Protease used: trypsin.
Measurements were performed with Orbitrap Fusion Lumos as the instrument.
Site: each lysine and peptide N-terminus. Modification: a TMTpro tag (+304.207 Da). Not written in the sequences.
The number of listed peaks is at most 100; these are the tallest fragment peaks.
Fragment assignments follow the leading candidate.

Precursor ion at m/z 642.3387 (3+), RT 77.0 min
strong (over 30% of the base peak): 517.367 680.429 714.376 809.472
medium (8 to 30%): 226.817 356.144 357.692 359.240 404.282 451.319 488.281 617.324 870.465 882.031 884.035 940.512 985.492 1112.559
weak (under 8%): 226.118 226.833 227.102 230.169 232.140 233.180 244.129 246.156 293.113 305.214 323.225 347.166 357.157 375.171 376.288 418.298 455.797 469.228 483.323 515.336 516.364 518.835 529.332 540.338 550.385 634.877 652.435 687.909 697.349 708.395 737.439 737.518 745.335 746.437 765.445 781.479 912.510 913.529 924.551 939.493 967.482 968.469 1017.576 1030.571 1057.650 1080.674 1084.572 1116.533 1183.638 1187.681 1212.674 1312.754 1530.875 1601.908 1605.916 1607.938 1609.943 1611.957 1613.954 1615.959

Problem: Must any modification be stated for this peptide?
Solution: No, there is none to report.

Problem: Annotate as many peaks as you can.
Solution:
* 227.102 = internal PE
* 246.156 = y2
* 293.113 = internal YE
* 305.214 = whole tag
* 356.144 = internal PEE
* 357.692 = y6 2+
* 359.240 = y3
* 376.288 = a1
* 404.282 = b1
* 469.228 = internal PEEL
* 488.281 = y4
* 517.367 = b2
* 617.324 = y5
* 652.435 = a3
* 680.429 = b3
* 697.349 = y6-NH3
* 714.376 = y6
* 781.479 = a4
* 809.472 = b4
* 870.465 = y8
* 912.510 = a5
* 940.512 = b5
* 967.482 = y9-H2O
* 968.469 = y9-NH3
* 985.492 = y9
* 1084.572 = a7
* 1112.559 = b7
* 1116.533 = y10

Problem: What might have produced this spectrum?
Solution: VLYEMDGVPEELAR
Probability: 99%

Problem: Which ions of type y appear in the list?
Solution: y2, y3, y4, y5, y6, y8, y9 and y10.